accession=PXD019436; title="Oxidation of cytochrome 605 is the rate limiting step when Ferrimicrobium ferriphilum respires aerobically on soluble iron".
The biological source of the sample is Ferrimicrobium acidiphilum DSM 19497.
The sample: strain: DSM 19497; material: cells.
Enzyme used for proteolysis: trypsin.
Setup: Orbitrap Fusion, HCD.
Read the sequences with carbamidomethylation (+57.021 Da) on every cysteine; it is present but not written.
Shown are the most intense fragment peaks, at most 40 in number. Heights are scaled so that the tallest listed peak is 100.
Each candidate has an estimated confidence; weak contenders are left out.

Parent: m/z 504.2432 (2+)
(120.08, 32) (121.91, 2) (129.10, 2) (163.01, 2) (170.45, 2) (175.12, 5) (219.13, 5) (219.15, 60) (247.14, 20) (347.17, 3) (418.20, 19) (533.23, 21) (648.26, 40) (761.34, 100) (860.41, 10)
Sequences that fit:
#1 FVIDDAGDR | 0.99
Modified residues: none; Molecular formula: C43H66N12O16; Theoretical neutral mass: 1006.4720 Da; Explained intensity: 96%; Cleavages seen: 7 of 8; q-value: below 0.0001; Source protein: Long-chain-fatty-acid--CoA ligase (FEAC_23600, A0A0D8FRX7); Residues: 106-114; Neutral mass: 1006.472 Da
Fragment matches: 120.08 F immonium; 175.12 y1; 219.15 a2; 247.14 b2; 347.17 y3; 418.20 y4; 533.23 y5; 648.26 y6; 761.34 y7; 860.41 y8